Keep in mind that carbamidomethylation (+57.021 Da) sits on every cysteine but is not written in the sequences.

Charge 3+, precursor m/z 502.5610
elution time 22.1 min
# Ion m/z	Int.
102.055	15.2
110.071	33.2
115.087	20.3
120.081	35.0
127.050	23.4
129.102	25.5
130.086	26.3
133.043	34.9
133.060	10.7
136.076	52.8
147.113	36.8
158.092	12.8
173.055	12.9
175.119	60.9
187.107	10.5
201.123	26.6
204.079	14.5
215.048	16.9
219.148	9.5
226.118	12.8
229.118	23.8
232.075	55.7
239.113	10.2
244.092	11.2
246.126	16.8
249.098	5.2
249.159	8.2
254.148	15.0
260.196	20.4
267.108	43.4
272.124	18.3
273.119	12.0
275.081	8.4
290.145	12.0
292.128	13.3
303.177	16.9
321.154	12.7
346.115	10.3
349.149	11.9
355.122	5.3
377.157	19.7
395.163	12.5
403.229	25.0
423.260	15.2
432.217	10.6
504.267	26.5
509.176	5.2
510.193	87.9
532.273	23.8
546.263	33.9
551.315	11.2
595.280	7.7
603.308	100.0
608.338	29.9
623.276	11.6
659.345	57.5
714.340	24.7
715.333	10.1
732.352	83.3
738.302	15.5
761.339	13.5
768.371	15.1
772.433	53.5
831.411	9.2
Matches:
1) HEQDLDCGGAYIK (near certain)
Modifications: only the fixed ones
Elemental formula: C63H96N18O23S
Matched intensity: 38%
Backbone bonds with an ion: 10 of 12
From protein: Calreticulin (PHATRDRAFT_41172, B7GDH4)
Protein positions: 102-114
Species: Phaeodactylum tricornutum
Observed mass: 1504.661 Da
Peak identities: y(1) +K = 147.113, y(2) +I = 260.196, y(3) +Y = 423.260, y(5) +GA = 551.315, y(6) +G = 608.338, y(7) +C = 768.371, b(2) +HE = 267.108, b(3) +Q = 395.163, b(4) +D = 510.193, b(5) +L = 623.276, b(6) +D = 738.302, y(1)-H2O = 129.102, y(1)-NH3 = 130.086, b(2)-H2O = 249.098, b(3)-H2O = 377.157, a(2) = 239.113, a(5) = 595.280, internal-CGG = 275.081, internal-GAY = 292.128, internal-CGGA = 346.115, internal-GGAY = 349.149, Imm-E = 102.055, Imm-H = 110.071, Imm-C(cam) = 133.043, Imm-Y = 136.076
Likely co-fragmented peptide: ACILNEAGR (2+), giving y(1) = 175.119, b(2) = 232.075, y(3) = 303.177, y(4) = 432.217, y(5) = 546.263, y(6) = 659.345, y(7) = 772.433

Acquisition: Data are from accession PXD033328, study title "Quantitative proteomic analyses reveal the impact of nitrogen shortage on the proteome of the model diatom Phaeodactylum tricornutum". The sample comes from Phaeodactylum tricornutum. Sample details: strain: Pt1 CCMP2561; material: cells; time: 7 days. The proteins underwent trypsin digestion. Instrument = Q Exactive HF; fragmentation = HCD.